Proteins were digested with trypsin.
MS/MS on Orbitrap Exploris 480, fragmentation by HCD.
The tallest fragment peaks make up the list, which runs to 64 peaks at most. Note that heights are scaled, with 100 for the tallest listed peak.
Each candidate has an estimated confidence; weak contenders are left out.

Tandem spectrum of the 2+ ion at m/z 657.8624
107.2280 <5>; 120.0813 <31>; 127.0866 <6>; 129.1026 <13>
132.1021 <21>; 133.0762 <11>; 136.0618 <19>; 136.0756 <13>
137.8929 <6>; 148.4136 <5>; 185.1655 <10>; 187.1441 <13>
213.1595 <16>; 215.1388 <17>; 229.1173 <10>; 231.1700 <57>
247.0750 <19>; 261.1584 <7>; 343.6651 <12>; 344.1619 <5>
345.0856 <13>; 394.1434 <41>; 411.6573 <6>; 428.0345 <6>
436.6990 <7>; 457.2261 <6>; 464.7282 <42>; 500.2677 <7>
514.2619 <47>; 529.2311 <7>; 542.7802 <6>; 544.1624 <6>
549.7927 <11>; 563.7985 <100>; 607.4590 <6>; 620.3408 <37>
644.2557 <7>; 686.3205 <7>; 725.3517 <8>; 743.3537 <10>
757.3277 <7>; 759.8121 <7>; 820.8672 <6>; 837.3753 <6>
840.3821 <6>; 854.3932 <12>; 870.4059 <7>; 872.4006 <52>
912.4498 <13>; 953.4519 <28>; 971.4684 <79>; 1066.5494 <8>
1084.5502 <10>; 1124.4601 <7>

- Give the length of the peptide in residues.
  Peptide length = 12 residues.

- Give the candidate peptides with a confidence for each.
  TLLDQGDEVIVL (prob. 99%)

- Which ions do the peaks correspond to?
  {"b9+": 971.4684, "y2+": 231.1700, "b8+": 872.4006, "b9-H2O+": 953.4519, "y1+": 132.1021, "b2+": 215.1388, "y2-H2O+": 213.1595, "a2+": 187.1441, "b8-H2O+": 854.3932, "b10+": 1084.5502, "b7+": 743.3537, "b7-H2O+": 725.3517, "b10-H2O+": 1066.5494, "internal DEVI": 457.2261}

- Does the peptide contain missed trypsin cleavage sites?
  No, none.